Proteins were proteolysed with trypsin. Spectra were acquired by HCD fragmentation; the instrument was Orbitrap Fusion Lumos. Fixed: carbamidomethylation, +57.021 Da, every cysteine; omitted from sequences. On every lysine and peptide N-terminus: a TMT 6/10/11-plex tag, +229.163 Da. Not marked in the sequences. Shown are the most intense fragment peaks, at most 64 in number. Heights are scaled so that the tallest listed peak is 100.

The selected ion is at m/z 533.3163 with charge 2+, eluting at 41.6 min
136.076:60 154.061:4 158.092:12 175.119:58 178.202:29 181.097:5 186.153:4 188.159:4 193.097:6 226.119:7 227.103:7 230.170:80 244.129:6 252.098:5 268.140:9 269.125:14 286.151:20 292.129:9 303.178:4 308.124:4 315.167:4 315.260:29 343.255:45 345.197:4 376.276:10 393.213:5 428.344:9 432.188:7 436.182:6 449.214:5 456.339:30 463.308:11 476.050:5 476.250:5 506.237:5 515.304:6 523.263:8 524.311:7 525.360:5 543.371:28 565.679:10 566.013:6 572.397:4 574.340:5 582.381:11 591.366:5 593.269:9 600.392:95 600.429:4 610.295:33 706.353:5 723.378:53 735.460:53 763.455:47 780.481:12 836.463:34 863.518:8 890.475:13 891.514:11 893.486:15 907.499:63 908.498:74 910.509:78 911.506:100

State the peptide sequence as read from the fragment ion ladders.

The precursor appears at m/z 533.3163 with charge 2+; its neutral mass is 1064.618 Da.

The y series goes from the C-terminus, and its starting value is water plus a proton (19.018):
y1 175.119: +156.101 = R
y2 303.178: +128.059 = Q
y4 523.263: +220.085 = a gap, perhaps G + Y
y5 610.295: +87.032 = S
y6 723.378: +113.083 = L/I
Interval from the last y ion to the full peptide (MH+): 342.25 = L/I with the terminal +229.16

b ladder from the N-terminus, baseline proton = 1.007:
b1 343.255: +342.248 = L/I with the terminal +229.16
b2 456.339: +113.084 = L/I
b3 543.371: +87.032 = S
b4 600.392: +57.021 = G
b5 763.455: +163.063 = Y
b6 891.514: +128.059 = Q
What is left from the last b ion to MH+ less water: 156.10 = R

Peptide: LISGYQR | calculated mass: 1064.618 Da. The ladders do not distinguish L from I.

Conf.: 99%
Marked peaks: 175.12 (y_1) | 303.18 (y_2) | 523.26 (y_4) | 610.30 (y_5) | 723.38 (y_6) | 343.26 (b_1) | 456.34 (b_2) | 543.37 (b_3) | 600.39 (b_4) | 763.46 (b_5) | 891.51 (b_6) | 158.09 (y_1-NH3) | 286.15 (y_2-NH3) | 449.21 (y_3-NH3) | 506.24 (y_4-NH3) | 593.27 (y_5-NH3) | 706.35 (y_6-NH3) | 525.36 (b_3-H2O) | 582.38 (b_4-H2O) | 315.26 (a_1) | 428.34 (a_2) | 572.40 (a_4) | 735.46 (a_5) | 863.52 (a_6) | 524.31 (parent-H2O^2) | 292.13 (int YQ) | 308.12 (int SGY) | 436.18 (int SGYQ) | 136.08 (imm Y) | 230.17 (intact tag)